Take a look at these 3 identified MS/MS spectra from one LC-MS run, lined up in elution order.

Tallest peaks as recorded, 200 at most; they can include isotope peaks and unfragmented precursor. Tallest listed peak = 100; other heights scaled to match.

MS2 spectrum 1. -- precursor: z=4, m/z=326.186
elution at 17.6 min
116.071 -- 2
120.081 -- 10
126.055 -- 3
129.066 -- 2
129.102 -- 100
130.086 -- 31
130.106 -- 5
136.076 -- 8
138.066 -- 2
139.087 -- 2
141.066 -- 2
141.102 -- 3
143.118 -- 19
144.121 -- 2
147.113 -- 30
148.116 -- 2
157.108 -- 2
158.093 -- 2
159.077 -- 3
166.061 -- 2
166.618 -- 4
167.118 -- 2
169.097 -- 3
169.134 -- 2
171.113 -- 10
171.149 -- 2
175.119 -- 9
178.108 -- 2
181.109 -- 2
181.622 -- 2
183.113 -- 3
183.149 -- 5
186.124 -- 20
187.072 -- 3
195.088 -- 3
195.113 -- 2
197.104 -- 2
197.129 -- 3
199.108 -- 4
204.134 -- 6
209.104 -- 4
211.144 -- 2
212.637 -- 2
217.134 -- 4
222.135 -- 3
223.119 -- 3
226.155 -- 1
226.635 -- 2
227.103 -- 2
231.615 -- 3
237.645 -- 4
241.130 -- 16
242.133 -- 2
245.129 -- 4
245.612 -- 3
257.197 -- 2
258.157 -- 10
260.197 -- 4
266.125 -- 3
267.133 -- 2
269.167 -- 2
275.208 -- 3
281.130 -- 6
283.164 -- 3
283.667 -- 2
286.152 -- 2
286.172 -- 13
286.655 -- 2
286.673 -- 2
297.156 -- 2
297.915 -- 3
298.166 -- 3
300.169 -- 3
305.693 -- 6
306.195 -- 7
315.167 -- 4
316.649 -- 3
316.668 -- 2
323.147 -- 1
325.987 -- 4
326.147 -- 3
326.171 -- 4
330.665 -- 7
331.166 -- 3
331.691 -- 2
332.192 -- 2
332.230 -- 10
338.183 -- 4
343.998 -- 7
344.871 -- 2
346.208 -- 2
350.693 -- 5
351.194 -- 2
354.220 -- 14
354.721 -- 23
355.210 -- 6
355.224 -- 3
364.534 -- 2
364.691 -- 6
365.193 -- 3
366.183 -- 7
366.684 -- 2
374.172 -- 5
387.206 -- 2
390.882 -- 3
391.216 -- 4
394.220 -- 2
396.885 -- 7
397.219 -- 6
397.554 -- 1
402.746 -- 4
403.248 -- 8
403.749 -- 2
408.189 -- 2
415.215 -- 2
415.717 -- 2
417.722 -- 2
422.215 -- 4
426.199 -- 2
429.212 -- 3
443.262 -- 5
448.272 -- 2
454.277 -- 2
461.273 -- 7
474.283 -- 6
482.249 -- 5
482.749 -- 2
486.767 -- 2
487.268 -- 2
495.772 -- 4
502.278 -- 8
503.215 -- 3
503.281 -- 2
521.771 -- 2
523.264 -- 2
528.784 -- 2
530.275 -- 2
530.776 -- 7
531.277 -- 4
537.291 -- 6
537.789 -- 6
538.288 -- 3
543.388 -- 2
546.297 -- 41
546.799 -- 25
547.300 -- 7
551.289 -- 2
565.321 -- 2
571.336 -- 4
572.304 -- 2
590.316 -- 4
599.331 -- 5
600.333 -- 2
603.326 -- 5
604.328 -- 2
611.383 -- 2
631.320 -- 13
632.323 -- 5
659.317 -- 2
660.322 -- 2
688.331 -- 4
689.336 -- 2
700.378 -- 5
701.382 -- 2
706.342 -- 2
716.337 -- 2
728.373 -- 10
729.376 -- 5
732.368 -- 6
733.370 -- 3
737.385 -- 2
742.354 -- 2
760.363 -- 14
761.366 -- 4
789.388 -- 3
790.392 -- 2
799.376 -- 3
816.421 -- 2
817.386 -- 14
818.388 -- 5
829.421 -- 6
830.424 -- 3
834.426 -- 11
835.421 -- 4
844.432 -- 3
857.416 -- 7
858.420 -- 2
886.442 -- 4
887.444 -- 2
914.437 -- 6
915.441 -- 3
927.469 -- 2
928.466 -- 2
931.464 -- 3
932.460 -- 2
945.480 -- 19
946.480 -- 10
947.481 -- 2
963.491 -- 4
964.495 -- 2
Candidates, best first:
* IPTRPFEEGKK | 99%
Share of listed intensity explained: 39%
Species: Cricetulus griseus
Neutral mass: 1300.715 Da
Stretches of unproven order: none
Assignments:
147.113 y1
275.208 y2
332.230 y3
166.618 y3 2+
461.273 y4
590.316 y5
737.385 y6
417.722 y7 2+
495.772 y8 2+
546.297 y9 2+
364.534 y9 3+
396.885 y10 3+
297.915 y10 4+
211.144 b2
129.102 y1-H2O
130.086 y1-NH3
257.197 y2-H2O
443.262 y4-H2O
222.135 y4-H2O 2+
572.304 y5-H2O
816.421 y7-H2O
486.767 y8-H2O 2+
537.291 y9-H2O 2+
183.149 a2
297.156 internal EGK-H2O
315.167 internal EGK
355.210 internal PTR
374.172 internal PFE
502.278 internal TRPF
503.215 internal PFEE
530.275 internal RPFE
599.331 internal PTRPF
688.331 internal PFEEGK
728.373 internal PTRPFE
120.081 Imm-F
130.106 y1-H2O isotope
148.116 y1 isotope
167.118 y3 2+ isotope
298.166 y10 4+ isotope
397.219 y10 3+ isotope
397.554 y10 3+ 2nd isotope
487.268 y8-H2O 2+ isotope
503.281 internal TRPF isotope
537.789 y9-H2O 2+ isotope
538.288 y9-H2O 2+ 2nd isotope
546.799 y9 2+ isotope
547.300 y9 2+ 2nd isotope
600.333 internal PTRPF isotope
689.336 internal PFEEGK isotope
729.376 internal PTRPFE isotope

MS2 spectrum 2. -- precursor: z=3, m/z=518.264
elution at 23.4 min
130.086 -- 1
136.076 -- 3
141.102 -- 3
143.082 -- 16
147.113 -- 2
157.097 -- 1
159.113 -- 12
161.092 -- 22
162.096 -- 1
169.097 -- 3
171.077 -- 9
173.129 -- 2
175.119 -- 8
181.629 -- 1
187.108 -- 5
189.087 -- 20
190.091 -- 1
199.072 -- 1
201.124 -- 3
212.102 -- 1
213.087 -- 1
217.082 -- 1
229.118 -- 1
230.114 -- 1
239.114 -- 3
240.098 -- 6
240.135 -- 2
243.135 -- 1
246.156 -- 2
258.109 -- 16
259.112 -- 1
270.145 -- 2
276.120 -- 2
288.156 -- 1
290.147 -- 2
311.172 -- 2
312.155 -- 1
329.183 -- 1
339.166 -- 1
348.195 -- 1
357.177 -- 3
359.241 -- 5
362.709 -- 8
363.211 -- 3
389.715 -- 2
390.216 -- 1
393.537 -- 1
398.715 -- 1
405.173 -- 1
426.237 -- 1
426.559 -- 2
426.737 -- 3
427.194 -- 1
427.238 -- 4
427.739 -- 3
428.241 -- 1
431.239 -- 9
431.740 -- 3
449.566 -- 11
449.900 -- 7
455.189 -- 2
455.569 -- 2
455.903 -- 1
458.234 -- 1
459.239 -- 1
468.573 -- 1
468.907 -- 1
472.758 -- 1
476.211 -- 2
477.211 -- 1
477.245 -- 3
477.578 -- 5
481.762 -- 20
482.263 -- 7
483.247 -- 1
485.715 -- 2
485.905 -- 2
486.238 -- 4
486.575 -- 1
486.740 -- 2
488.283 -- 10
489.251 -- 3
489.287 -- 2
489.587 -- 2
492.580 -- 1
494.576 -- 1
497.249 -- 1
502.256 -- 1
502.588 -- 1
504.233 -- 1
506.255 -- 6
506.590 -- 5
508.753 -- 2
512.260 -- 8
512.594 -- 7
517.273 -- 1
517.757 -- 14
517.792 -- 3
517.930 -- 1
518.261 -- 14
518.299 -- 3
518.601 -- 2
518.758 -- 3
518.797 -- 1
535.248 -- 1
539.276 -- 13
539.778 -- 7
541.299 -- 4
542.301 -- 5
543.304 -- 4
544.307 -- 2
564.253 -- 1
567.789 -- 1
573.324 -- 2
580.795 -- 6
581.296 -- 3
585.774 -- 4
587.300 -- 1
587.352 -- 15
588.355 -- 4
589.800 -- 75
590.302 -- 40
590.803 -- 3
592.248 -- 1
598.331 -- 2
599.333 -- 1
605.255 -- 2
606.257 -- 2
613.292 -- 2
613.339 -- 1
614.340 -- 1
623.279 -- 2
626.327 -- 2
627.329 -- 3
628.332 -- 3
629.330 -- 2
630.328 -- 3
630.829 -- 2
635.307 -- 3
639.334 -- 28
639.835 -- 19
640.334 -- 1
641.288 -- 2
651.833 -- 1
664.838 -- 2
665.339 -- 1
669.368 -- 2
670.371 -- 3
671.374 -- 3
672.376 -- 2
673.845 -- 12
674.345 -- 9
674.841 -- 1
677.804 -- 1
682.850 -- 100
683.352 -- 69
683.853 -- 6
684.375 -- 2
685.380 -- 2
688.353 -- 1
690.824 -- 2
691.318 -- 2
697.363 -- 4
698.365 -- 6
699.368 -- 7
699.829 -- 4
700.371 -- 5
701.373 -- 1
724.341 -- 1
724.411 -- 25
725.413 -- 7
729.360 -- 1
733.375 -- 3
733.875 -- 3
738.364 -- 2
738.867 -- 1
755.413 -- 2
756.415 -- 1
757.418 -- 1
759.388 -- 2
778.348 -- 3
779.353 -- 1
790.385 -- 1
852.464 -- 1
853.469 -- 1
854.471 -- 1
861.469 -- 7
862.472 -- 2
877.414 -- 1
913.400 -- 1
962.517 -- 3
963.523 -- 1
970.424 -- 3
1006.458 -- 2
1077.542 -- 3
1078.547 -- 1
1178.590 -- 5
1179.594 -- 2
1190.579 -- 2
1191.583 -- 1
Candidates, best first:
* STSVTDTHHVELAR | 99%
Share of listed intensity explained: 71%
Neutral mass: 1551.770 Da
Stretches of unproven order: none
Assignments:
175.119 y1
246.156 y2
359.241 y3
488.283 y4
587.352 y5
724.411 y6
362.709 y6 2+
861.469 y7
431.239 y7 2+
962.517 y8
481.762 y8 2+
1077.542 y9
539.276 y9 2+
1178.590 y10
589.800 y10 2+
639.334 y11 2+
426.559 y11 3+
682.850 y12 2+
455.569 y12 3+
733.375 y13 2+
489.251 y13 3+
189.087 b2
276.120 b3
472.758 y8-H2O 2+
580.795 y10-H2O 2+
630.328 y11-H2O 2+
673.845 y12-H2O 2+
171.077 b2-H2O
258.109 b3-H2O
357.177 b4-H2O
161.092 a2
512.260 parent-H2O 3+
518.261 parent 3+
159.113 internal SV-CO
169.097 internal SV-H2O
173.129 internal VT-CO
187.108 internal SV
199.072 internal TD-H2O
201.124 internal VT
217.082 internal TD
229.118 internal VE
239.114 internal TH
243.135 internal EL
270.145 internal TSV-H2O
288.156 internal TSV
455.189 internal TDTH
162.096 a2 isotope
190.091 b2 isotope
259.112 b3-H2O isotope
363.211 y6 2+ isotope
431.740 y7 2+ isotope
455.903 y12 3+ isotope
482.263 y8 2+ isotope
489.287 y4 isotope
489.587 y13 3+ isotope
512.594 parent-H2O 3+ isotope
539.778 y9 2+ isotope
581.296 y10-H2O 2+ isotope
588.355 y5 isotope
590.302 y10 2+ isotope
590.803 y10 2+ 2nd isotope
630.829 y11-H2O 2+ isotope
639.835 y11 2+ isotope
640.334 y11 2+ 2nd isotope
674.345 y12-H2O 2+ isotope
674.841 y12-H2O 2+ 2nd isotope
683.352 y12 2+ isotope
683.853 y12 2+ 2nd isotope
725.413 y6 isotope
733.875 y13 2+ isotope
862.472 y7 isotope
963.523 y8 isotope
1078.547 y9 isotope
1179.594 y10 isotope

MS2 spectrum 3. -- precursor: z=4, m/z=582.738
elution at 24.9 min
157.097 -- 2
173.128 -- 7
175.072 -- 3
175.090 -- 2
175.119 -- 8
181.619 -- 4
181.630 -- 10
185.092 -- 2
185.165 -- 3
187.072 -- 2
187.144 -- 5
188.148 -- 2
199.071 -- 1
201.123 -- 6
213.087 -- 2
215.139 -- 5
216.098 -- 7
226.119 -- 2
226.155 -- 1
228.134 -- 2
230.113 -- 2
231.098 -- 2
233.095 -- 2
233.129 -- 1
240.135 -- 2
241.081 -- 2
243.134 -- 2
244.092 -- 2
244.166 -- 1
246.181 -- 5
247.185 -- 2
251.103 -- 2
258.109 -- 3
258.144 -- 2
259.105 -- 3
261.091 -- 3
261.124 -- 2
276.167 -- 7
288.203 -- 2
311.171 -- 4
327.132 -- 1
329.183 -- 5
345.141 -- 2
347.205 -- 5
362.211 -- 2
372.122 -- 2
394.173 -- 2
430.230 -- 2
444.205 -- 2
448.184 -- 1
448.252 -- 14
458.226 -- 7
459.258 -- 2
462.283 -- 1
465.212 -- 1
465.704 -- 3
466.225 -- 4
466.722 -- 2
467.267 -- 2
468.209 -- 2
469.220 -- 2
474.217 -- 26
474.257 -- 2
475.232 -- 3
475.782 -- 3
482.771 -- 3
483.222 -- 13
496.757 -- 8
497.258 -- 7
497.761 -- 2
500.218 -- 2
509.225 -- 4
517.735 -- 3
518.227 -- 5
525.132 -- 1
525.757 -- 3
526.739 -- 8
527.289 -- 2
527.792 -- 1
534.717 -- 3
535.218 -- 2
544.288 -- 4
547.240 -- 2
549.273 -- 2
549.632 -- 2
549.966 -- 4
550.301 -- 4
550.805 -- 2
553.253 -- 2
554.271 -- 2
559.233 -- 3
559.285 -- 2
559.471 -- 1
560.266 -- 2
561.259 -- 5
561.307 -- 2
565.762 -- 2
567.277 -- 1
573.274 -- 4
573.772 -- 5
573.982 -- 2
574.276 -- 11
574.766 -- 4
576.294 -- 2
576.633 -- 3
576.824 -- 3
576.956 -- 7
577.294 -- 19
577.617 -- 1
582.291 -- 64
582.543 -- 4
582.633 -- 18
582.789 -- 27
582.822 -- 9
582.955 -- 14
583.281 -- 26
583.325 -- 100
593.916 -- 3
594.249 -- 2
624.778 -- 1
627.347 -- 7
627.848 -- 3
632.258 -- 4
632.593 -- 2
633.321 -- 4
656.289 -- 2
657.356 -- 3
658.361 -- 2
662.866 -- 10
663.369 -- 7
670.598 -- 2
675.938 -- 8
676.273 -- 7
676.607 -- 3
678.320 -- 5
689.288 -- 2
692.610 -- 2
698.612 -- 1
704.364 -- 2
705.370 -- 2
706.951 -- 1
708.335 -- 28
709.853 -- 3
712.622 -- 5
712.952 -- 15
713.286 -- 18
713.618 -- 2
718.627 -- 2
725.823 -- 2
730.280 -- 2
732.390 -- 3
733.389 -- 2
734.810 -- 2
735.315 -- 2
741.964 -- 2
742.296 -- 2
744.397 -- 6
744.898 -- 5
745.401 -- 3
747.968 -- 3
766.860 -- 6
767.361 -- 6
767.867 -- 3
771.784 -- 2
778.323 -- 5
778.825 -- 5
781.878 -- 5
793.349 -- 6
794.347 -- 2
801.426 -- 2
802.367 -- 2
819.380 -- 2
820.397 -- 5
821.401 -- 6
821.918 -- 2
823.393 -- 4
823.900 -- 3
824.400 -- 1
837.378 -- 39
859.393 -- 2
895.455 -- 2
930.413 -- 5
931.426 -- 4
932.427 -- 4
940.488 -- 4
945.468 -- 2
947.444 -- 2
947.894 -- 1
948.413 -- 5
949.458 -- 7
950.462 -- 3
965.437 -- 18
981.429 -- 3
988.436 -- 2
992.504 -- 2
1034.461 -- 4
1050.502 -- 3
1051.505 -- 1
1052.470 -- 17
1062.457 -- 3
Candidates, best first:
* SSQMDSHSSSSNYHDSWETR | 90%
Share of listed intensity explained: 9%
Neutral mass: 2326.923 Da
Stretches of unproven order: S6-H7, S9-N12, S16-E18
Assignments:
175.119 y1
276.167 y2
678.320 y5
793.349 y6
930.413 y7
465.704 y7 2+
547.240 y8 2+
734.810 y12 2+
778.323 y13 2+
593.916 y15 3+
632.258 y16 3+
675.938 y17 3+
718.627 y18 3+
175.072 b2
573.274 y4-H2O
594.249 y15 3+ isotope
632.593 y16 3+ isotope
676.273 y17 3+ isotope
676.607 y17 3+ 2nd isotope
735.315 y12 2+ isotope
778.825 y13 2+ isotope
794.347 y6 isotope
Likely also present: TDRGGDSIGETPTPGASK (3+, m/z 582.62): y5 459.258, y7 657.356, b7 689.288, b8 802.367, b9 859.393, b10 988.436

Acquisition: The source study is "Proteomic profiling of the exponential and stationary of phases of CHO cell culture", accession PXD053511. The sample is from Cricetulus griseus. The sample: strain: CHO-K1GS (non-antibody producing); material: cell pellet; medium: CD FortiCHO with 4 mM L-glutamine; treatment: cycloheximide before harvest; dose: 100 µg/ml for 5 min; time: 96 h (exponential phase). Proteolysis: trypsin. The instrument was Orbitrap Eclipse, and the fragmentation method was HCD.